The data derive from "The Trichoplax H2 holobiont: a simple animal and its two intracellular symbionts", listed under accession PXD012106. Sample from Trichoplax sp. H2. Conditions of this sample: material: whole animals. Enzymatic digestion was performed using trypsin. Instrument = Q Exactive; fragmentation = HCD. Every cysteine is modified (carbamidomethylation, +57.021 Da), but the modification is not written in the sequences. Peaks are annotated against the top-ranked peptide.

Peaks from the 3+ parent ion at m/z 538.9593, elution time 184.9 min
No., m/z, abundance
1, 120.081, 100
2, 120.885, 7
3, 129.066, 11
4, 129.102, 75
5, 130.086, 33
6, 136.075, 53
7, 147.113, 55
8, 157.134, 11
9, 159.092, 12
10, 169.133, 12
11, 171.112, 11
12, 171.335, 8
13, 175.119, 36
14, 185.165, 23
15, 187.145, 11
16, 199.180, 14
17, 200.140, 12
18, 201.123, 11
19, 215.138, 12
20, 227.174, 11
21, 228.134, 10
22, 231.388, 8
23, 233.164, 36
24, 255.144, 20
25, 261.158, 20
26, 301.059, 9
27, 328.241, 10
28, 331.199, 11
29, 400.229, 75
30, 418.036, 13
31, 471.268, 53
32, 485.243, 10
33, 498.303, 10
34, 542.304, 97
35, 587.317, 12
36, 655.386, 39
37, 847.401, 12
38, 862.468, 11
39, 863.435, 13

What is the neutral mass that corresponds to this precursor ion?
Applying (m/z − 1.00728) × 3 yields 1613.856 Da.

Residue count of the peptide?
Peptide length = 15 residues.

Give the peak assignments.
- y1 +R, 175.119
- y4 +GAP, 400.229
- y5 +A, 471.268
- y6 +A, 542.304
- y7 +I, 655.386
- b2 +FL, 261.158
- b7, 847.401
- y2-NH3, 255.144
- a2, 233.164
- int AG, 129.066
- int II-CO, 199.180
- int LS, 201.123
- int II, 227.174
- imm. F, 120.081

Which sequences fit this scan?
{"FLSQNEQIIAAGAPR": 0.99}

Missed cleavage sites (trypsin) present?
No, none.

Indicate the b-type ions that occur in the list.
b2 and b7.